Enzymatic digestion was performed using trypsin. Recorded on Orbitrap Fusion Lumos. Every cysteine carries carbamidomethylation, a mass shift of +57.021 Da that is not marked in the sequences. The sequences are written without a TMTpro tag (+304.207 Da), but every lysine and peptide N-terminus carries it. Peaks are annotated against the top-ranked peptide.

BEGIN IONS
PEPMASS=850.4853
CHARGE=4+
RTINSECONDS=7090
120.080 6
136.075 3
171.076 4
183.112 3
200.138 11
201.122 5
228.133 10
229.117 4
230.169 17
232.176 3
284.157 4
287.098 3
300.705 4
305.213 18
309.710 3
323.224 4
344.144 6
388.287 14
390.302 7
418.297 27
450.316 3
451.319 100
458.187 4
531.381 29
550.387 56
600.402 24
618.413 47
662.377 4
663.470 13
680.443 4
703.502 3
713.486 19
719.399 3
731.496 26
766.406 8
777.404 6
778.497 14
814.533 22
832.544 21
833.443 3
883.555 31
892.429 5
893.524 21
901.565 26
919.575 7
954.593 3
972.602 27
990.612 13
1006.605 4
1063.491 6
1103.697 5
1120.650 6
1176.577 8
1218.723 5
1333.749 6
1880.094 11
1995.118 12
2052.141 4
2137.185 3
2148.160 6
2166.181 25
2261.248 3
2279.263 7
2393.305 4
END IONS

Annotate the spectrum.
{"451.319": "y1 +K", "550.387": "y2 +V", "663.470": "y3 +L", "778.497": "y4 +D", "893.524": "y5 +D", "1006.605": "y6 +I", "1120.650": "y7 +N", "418.297": "b1 +L", "531.381": "b2 +I", "618.413": "b3 +S", "731.496": "b4 +L", "832.544": "b5 +T", "919.575": "b6 +S", "990.612": "b7 +A", "1103.697": "b8 +L", "1218.723": "b9 +D", "1333.749": "b10 +D", "1880.094": "b12 +NK", "1995.118": "b13 +D", "2052.141": "b14 +G", "2166.181": "b15 +N", "2279.263": "b16 +I", "2393.305": "b17 +N", "600.402": "b3-H2O", "713.486": "b4-H2O", "814.533": "b5-H2O", "901.565": "b6-H2O", "972.602": "b7-H2O", "2148.160": "b15-H2O", "2261.248": "b16-H2O", "390.302": "a1", "703.502": "a4", "183.112": "internal-IS-H2O", "200.138": "internal-NI-CO", "201.122": "internal-IS", "228.133": "internal-NI", "229.117": "internal-LD", "287.098": "internal-DGN", "344.144": "internal-LDD", "458.187": "internal-LDDN", "662.377": "internal-DNK", "719.399": "internal-NKDG", "777.404": "internal-DDNK", "305.213": "intact tag"}

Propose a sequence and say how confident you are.
LISLTSALDDNKDGNINIDDLVK
Confidence: 0.99

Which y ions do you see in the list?
y1, y2, y3, y4, y5, y6 and y7.

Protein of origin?
Mitochondrial proton/calcium exchanger protein (Letm1, Q9Z2I0), residues 667 to 689.